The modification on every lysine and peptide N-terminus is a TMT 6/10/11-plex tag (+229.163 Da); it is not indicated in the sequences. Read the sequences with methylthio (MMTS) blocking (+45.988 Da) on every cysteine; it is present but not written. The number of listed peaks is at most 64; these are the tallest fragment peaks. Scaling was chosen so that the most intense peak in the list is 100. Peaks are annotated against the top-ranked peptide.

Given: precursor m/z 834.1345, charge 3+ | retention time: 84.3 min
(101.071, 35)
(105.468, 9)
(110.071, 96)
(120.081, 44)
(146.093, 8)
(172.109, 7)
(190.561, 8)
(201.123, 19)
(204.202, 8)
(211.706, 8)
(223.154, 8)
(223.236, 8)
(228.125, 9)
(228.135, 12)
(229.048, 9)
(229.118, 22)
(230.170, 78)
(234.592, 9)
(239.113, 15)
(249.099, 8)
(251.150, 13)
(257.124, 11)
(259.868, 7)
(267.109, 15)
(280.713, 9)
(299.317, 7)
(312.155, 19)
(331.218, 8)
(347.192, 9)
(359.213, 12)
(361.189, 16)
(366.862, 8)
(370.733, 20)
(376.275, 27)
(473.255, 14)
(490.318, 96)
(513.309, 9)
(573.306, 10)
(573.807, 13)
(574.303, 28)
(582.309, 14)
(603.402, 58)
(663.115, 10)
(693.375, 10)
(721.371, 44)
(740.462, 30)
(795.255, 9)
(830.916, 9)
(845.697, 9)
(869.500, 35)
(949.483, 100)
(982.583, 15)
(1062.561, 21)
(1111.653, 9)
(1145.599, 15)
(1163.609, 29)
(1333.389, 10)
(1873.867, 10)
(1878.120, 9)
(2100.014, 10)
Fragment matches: 376.275 is y1 +K, 490.318 is y2 +N, 603.402 is y3 +L, 740.462 is y4 +H, 370.733 is y4++, 869.500 is y5 +E, 982.583 is y6 +I, 359.213 is b1 +E, 473.255 is b2 +N, 574.303 is b3 +T, 721.371 is b4 +F, 949.483 is b6 +LD, 1062.561 is b7 +L, 1163.609 is b8 +T, 1145.599 is b8-H2O, 331.218 is a1, 693.375 is a4, 201.123 is int TV, 223.154 is int HL-CO, 228.135 is int VQ, 229.118 is int LD, 239.113 is int EH-CO, 249.099 is int EH-H2O, 251.150 is int HL, 257.124 is int QQ, 267.109 is int EH, 101.071 is Imm-Q, 110.071 is Imm-H, 120.081 is Imm-F, 230.170 is tag ion
Candidate: ENTFLDLTVQQIEHLNK (0.99)
Modifications: only the fixed ones | Calculated mass: 2499.3739 Da | Matched intensity: 76% | Backbone bonds with an ion: 13 of 16 | Neutral mass: 2499.382 Da | Termini: one end was not made by the enzyme | Residues the ladder does not order: L5-D6, V9-Q11

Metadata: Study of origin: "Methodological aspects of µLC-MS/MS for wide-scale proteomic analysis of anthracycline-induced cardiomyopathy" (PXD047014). Sample species: Oryctolagus cuniculus. Recorded for this sample: strain: New Zealand White; material: left ventricular myocardium; tmt channels: daunorubicin-treated and saline control, 3 animals each. Peptides were produced with trypsin as the protease. Instrument: Q Exactive (fragmentation by HCD).